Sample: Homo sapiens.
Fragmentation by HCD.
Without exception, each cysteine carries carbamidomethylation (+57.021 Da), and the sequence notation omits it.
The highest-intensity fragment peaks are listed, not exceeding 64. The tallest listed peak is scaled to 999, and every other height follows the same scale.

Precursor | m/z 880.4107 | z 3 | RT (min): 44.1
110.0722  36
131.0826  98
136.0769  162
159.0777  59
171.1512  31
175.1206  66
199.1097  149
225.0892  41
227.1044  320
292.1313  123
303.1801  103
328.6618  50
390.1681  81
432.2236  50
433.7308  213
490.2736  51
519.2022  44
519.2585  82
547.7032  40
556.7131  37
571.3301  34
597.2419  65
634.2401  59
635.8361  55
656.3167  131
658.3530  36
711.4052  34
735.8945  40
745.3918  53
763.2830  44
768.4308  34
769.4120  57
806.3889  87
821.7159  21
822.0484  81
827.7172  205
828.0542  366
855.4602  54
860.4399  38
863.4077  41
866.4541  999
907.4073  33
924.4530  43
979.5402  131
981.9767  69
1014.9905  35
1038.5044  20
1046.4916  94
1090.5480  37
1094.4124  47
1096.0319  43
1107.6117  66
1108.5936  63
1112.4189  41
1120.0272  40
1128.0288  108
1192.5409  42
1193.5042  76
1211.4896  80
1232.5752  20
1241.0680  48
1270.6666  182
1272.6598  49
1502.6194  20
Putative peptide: SAPEYEDETM[+15.9949]TVYQIPIHSEQR
Chance of being right: 99%
PTMs: oxidation on M10
Calculated mass: 2638.1857 Da
Intensity explained: 75%
Bond coverage: 15 of 21
Protein match: Zinc phosphodiesterase ELAC protein 2 (ELAC2, Q9BQ52)
Location: 169-190
Neutral mass: 2638.210 Da
Stretches of unproven order: S1-A2, E8-M10, T11-V12, Y13-Q14, P16-I17
Fragment matches:
H immonium: 110.07
a2: 131.08
Y immonium: 136.08
b2: 159.08
y1: 175.12
int PE-CO: 199.11
int PE: 227.10
int YQ: 292.13
y2: 303.18
y5²⁺: 328.66
int PEY: 390.17
y3: 432.22
y7²⁺: 433.73
y8²⁺: 490.27
y4: 519.26
int PEYED: 634.24
y10²⁺: 635.84
y5: 656.32
y12²⁺: 735.89
int PEYEDE: 763.28
y20³⁺: 827.72
y20³⁺ M+1: 828.05
y7: 866.45
y15²⁺: 924.45
y8: 979.54
y16²⁺: 981.98
y17²⁺: 1046.49
y18-CH4SO²⁺: 1096.03
y18²⁺: 1128.03
y19²⁺: 1192.54
y20²⁺: 1241.07
y10: 1270.67